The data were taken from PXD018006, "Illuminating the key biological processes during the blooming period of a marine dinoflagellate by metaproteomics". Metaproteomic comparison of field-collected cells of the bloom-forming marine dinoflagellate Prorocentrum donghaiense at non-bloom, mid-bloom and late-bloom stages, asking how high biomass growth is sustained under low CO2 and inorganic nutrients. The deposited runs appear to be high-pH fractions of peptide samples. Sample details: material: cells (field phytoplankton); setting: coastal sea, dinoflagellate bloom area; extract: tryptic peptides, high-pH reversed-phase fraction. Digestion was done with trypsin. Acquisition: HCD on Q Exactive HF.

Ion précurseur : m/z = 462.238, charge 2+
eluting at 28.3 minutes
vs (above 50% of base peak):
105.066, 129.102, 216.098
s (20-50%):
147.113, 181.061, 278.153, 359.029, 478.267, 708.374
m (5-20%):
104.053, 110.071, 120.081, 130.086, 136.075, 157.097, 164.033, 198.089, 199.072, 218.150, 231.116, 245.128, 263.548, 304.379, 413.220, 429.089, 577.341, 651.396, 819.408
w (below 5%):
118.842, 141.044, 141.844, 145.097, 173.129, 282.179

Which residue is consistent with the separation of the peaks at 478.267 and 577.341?
Subtraction gives 99.074, which matches the residue mass of valine (V) (99.068).

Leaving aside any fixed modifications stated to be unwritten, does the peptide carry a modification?
No, there is none to report.

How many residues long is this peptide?
8 residues.

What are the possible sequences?
SQMVSLMK
Conf.: 0.99

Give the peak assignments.
y1 (147.113), y2 (278.153), y4 (478.267), y5 (577.341), y6 (708.374), b2 (216.098), y1-H2O (129.102), y1-NH3 (130.086), y7-NH3 (819.408), b2-H2O (198.089), b2-NH3 (199.072), internal-MV (231.116), M immonium (104.053)

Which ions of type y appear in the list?
y1, y2, y4, y5 and y6.

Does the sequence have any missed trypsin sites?
No missed cleavages.

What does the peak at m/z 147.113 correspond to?
That peak, m/z 147.113, is y1: the last residue (K), charge 1+.